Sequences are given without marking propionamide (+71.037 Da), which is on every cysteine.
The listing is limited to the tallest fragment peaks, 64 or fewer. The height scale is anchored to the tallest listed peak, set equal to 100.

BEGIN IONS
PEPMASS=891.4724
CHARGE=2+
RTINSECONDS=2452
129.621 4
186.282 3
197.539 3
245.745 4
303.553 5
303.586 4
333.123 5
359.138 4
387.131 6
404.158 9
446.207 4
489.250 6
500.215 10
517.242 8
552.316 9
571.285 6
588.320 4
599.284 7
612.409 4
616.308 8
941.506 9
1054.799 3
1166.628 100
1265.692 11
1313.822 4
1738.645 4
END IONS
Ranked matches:
#1 ANM[Oxidation]ALVPGAPSQGQVVAR	90%
Modified residues: oxidation on M3 | Formula: C75H128N24O24S | Calculated monoisotopic mass: 1780.9254 Da | Protein match: Syndecan binding protein (SDCBP, A0AAA9SP21) | Species: Bos taurus | Precursor neutral mass: 1780.930 Da | Order not shown by the fragments: A1-M3, P7-A9, P10-R18
Identified fragments: b(3) 333.123; b(4)-NH3 387.131; b(4) 404.158; NM[Oxidation]AL internal 446.207; a(5) 489.250; b(5)-NH3 500.215; b(5) 517.242; b(6)-CH4SO 552.316; a(6) 588.320; b(6)-NH3 599.284; b(6) 616.308; y(9) 941.506; y(12) 1166.628; y(13) 1265.692

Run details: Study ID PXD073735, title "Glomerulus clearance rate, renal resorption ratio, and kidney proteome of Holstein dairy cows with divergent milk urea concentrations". Sample source (organism): Bos taurus. Sample conditions: strain: German Holstein; material: kidney cortex and medulla; medium: total mixed ration, 15% crude protein. The proteins were cleaved with trypsin. Measurements were performed with Q Exactive HF as the instrument.